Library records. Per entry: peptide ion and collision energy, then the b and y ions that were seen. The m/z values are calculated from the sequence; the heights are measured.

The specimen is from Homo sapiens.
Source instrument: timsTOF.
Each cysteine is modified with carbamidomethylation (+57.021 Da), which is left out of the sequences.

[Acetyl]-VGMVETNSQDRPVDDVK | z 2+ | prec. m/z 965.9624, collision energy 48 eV
x 246.181 | intensity 39 | ion y2
x 361.208 | intensity 93 | ion y3
x 476.235 | intensity 100 | ion y4
x 672.356 | intensity 60 | ion y6
x 773.350 | intensity 67 | ion b7
x 828.457 | intensity 92 | ion y7
x 943.484 | intensity 79 | ion y8
x 1103.467 | intensity 82 | ion b10
x 1373.666 | intensity 42 | ion y12
x 1502.708 | intensity 77 | ion y13

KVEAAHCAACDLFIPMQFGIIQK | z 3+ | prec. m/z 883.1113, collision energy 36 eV
x 531.294 | intensity 100 | ion y9++
x 587.836 | intensity 49 | ion y10++
x 607.258 | intensity 37 | ion b11++
x 636.346 | intensity 23 | ion b6
x 663.800 | intensity 42 | ion b12++
x 737.334 | intensity 73 | ion b13++
x 793.876 | intensity 19 | ion b14++
x 833.488 | intensity 41 | ion y7
x 842.403 | intensity 48 | ion b15++
x 867.414 | intensity 29 | ion b8
x 964.528 | intensity 28 | ion y8
x 1061.581 | intensity 13 | ion y9
x 1073.997 | intensity 37 | ion b19++
x 1130.539 | intensity 20 | ion b20++
x 1174.665 | intensity 20 | ion y10
x 1210.582 | intensity 22 | ion y21++
x 1586.745 | intensity 4 | ion b14

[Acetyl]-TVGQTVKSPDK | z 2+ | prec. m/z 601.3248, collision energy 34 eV
x 243.134 | intensity 21 | ion b2
x 428.214 | intensity 22 | ion b4
x 529.262 | intensity 31 | ion b5
x 574.320 | intensity 100 | ion y5
x 673.388 | intensity 28 | ion y6
x 756.425 | intensity 22 | ion b7
x 774.436 | intensity 72 | ion y7
x 902.494 | intensity 26 | ion y8
x 959.516 | intensity 52 | ion y9

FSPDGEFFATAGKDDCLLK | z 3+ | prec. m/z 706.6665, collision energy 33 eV
x 235.108 | intensity 57 | ion b2
x 510.263 | intensity 92 | ion y9++
x 763.365 | intensity 25 | ion y6
x 836.406 | intensity 47 | ion y15++
x 893.919 | intensity 65 | ion y16++
x 942.446 | intensity 100 | ion y17++
x 948.482 | intensity 40 | ion y8

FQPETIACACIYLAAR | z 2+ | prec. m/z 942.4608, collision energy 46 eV
x 502.230 | intensity 100 | ion b4
x 593.341 | intensity 59 | ion y5
x 603.277 | intensity 43 | ion b5
x 706.425 | intensity 72 | ion y6
x 866.455 | intensity 85 | ion y7
x 937.492 | intensity 56 | ion y8
x 1097.523 | intensity 28 | ion y9
x 1168.560 | intensity 25 | ion y10
x 1454.644 | intensity 27 | ion b12

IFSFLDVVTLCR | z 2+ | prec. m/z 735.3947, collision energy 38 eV
x 261.160 | intensity 41 | ion b2
x 348.192 | intensity 68 | ion b3
x 448.234 | intensity 8 | ion y3
x 495.260 | intensity 39 | ion b4
x 549.281 | intensity 22 | ion y4
x 608.344 | intensity 26 | ion b5
x 648.350 | intensity 100 | ion y5
x 723.371 | intensity 61 | ion b6
x 747.418 | intensity 94 | ion y6
x 862.445 | intensity 37 | ion y7
x 975.529 | intensity 16 | ion y8
x 1122.598 | intensity 17 | ion y9
x 1209.630 | intensity 15 | ion y10
x 1356.698 | intensity 38 | ion y11

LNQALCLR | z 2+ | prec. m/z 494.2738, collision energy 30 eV
x 288.203 | intensity 80 | ion y2
x 448.234 | intensity 100 | ion y3
x 561.318 | intensity 43 | ion y4
x 632.355 | intensity 82 | ion y5
x 760.413 | intensity 40 | ion y6
x 874.456 | intensity 27 | ion y7

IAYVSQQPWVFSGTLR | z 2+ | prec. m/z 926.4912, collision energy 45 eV
x 348.192 | intensity 48 | ion b3
x 447.260 | intensity 100 | ion b4
x 680.373 | intensity 25 | ion y6
x 779.441 | intensity 81 | ion y7
x 965.520 | intensity 65 | ion y8
x 1062.573 | intensity 100 | ion y9
x 1172.610 | intensity 55 | ion b10
x 1318.690 | intensity 11 | ion y11
x 1405.722 | intensity 45 | ion y12
x 1463.732 | intensity 77 | ion b13

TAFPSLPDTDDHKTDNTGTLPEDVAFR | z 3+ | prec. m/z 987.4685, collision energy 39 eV
x 320.160 | intensity 45 | ion b3
x 473.753 | intensity 100 | ion y8++
x 607.320 | intensity 43 | ion y5
x 617.329 | intensity 61 | ion b6
x 832.418 | intensity 56 | ion y15++
x 833.415 | intensity 72 | ion y7
x 900.947 | intensity 68 | ion y16++
x 928.919 | intensity 55 | ion b17++
x 930.457 | intensity 66 | ion b9
x 957.429 | intensity 32 | ion b18++
x 958.461 | intensity 62 | ion y17++
x 1015.974 | intensity 41 | ion y18++
x 1047.547 | intensity 52 | ion y9
x 1160.511 | intensity 13 | ion b11
x 1172.538 | intensity 51 | ion y21++
x 1272.596 | intensity 39 | ion y23++
x 1297.570 | intensity 6 | ion b12
x 1319.659 | intensity 8 | ion y12
x 1321.122 | intensity 39 | ion y24++

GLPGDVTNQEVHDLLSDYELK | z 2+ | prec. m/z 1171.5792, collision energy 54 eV
x 260.197 | intensity 65 | ion y2
x 389.239 | intensity 100 | ion y3
x 440.214 | intensity 57 | ion b5
x 640.330 | intensity 67 | ion b7
x 667.330 | intensity 55 | ion y5
x 754.362 | intensity 70 | ion y6
x 754.373 | intensity 50 | ion b8
x 867.446 | intensity 98 | ion y7
x 882.432 | intensity 46 | ion b9
x 1095.557 | intensity 50 | ion y9
x 1232.616 | intensity 71 | ion y10
x 1247.601 | intensity 57 | ion b12
x 1331.684 | intensity 32 | ion y11
x 1588.797 | intensity 33 | ion b15